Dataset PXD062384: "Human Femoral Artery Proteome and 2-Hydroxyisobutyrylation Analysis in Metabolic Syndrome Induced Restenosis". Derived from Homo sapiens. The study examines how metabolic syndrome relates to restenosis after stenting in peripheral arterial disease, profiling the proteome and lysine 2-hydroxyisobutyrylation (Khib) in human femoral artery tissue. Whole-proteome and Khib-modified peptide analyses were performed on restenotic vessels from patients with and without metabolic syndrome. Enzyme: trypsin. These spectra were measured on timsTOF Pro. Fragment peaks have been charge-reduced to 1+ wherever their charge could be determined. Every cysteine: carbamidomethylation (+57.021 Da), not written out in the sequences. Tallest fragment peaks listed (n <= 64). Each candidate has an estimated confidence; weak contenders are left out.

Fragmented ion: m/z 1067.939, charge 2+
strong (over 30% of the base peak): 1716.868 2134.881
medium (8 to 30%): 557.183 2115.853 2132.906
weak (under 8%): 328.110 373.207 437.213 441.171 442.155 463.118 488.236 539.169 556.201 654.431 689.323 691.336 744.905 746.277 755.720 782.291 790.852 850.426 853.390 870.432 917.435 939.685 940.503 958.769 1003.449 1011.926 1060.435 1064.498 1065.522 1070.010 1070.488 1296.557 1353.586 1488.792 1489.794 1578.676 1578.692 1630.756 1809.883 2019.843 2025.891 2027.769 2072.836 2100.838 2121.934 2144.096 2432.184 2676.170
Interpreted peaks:
m/z 373.207: y3 +PEK
m/z 488.236: y4 +D
m/z 853.390: y7 +YTT
m/z 1296.557: y10 +PWC
m/z 1353.586: y11 +G
m/z 1578.692: y13 +PQ
m/z 2019.843: y17
m/z 328.110: b3 +N[Deamidated]PD
m/z 442.155: b4 +N
m/z 557.183: b5 +D
m/z 782.291: b7 +PQ
m/z 539.169: b5-H2O
Best match: N[Deamidated]PDNDPQGPWCYTTDPEK (prob. 85%)
Chemical formula: C91H127N23O35S
Monoisotopic mass: 2133.8586 Da
Intensity explained: 12%
Observed mass: 2133.863 Da
Order not fixed by the main ion series: P2-D3, P6-Q7, P9-C11, Y12-T14, P16-K18